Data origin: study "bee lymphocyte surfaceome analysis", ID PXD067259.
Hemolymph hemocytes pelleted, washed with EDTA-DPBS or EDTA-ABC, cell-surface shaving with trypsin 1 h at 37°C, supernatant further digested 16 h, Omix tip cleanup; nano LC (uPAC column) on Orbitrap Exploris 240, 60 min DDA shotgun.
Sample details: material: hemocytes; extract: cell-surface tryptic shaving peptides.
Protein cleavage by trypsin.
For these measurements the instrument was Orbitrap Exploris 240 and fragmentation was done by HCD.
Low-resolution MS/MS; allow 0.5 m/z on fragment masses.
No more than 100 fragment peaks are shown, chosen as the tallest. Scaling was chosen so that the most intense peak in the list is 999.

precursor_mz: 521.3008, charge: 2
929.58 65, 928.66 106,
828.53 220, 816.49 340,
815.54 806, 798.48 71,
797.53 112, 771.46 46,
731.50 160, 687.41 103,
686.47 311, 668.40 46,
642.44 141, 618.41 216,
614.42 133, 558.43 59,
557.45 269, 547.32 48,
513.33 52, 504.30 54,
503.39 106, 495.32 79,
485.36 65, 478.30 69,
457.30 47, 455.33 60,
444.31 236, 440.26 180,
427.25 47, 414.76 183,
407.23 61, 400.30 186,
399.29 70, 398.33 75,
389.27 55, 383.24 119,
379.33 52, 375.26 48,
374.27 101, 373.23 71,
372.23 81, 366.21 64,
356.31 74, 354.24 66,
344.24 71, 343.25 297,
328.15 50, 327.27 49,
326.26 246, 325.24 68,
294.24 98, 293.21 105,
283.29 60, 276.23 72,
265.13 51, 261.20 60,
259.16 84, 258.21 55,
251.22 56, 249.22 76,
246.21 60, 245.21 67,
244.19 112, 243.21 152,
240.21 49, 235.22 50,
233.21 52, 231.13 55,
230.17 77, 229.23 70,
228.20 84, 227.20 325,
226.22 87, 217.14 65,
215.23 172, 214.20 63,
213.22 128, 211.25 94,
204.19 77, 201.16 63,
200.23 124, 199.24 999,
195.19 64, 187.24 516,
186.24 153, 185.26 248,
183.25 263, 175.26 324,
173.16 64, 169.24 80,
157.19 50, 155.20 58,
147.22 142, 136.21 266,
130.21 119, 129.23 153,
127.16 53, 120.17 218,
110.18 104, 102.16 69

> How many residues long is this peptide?
Length: 9 residues.

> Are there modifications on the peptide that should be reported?
Negative.

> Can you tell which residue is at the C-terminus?
Arginine (R)

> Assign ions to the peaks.
199.24 a2, 815.54 y7, 816.49 y7 isotope, 227.20 b2, 175.26 y1, 686.47 y6, 343.25 y3, 557.45 y5, 326.26 y3-NH3, 444.31 y4, 797.53 y7-H2O, 928.66 y8, 687.41 y6 isotope, 356.31 b3, 325.24 y3-H2O, 485.36 b4, 929.58 y8 isotope, 246.21 y2, 558.43 y5 isotope, 157.19 y1-H2O, 457.30 a4, 668.40 y6-H2O

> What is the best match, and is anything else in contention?
IIEELTPAR (99%)

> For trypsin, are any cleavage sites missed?
No site was missed.

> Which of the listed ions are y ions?
y1, y2, y3, y4, y5, y6, y7 and y8.

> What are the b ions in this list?
b2, b3 and b4.

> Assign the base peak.
The ion a2 accounts for m/z 199.24: the first 2 residues (II), charge 1+, minus CO.